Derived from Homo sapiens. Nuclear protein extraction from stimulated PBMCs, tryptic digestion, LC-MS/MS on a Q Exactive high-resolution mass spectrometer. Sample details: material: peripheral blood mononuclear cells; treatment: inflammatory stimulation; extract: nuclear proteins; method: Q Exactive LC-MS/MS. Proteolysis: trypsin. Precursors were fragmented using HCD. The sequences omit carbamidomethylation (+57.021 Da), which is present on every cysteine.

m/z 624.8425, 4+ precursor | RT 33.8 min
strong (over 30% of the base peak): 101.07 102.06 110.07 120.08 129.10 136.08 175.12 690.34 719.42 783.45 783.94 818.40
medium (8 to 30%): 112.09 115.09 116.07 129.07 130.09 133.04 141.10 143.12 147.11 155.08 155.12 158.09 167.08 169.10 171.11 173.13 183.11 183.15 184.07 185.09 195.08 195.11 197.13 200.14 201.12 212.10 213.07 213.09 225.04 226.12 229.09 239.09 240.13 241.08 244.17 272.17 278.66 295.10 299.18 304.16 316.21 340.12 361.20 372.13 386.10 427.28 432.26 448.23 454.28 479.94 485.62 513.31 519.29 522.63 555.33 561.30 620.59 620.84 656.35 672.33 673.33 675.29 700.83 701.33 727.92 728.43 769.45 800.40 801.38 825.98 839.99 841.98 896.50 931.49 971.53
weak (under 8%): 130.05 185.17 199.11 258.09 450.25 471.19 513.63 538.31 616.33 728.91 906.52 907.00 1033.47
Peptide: RAAKEEELLRLQQLQEEKER, 99%
Mods: none
Elemental formula: C105H182N34O36
Precursor mass error: -1.9 ppm
Matched intensity: 36%
Protein match: Differentially expressed in FDCP 6 homolog (DEF6, Q9H4E7)
Protein positions: 340-359
Taxon: Homo sapiens
Measured neutral mass: 2495.341 Da
Order not shown by the fragments: R1-A3, R10-Q12
Explained peaks: 175.12: y1+, 304.16: y2+, 432.26: y3+, 561.30: y4+, 690.34: y5+, 818.40: y6+, 931.49: y7+, 728.91: y11++, 841.98: y13++, 299.18: b3+, 427.28: b4+, 278.66: b5++, 719.42: b12++, 479.94: b12+++, 783.45: b13++, 522.63: b13+++, 839.99: b14++, 158.09: y1-NH3+, 672.33: y5-H2O+, 800.40: y6-H2O+, 801.38: y6-NH3+, 538.31: b5-H2O+, 620.59: p-NH3++++, 101.07: imm Q, 102.06: imm E, 112.09: imm R-NH3, 620.84: p-NH3++++ iso1, 783.94: b13++ iso1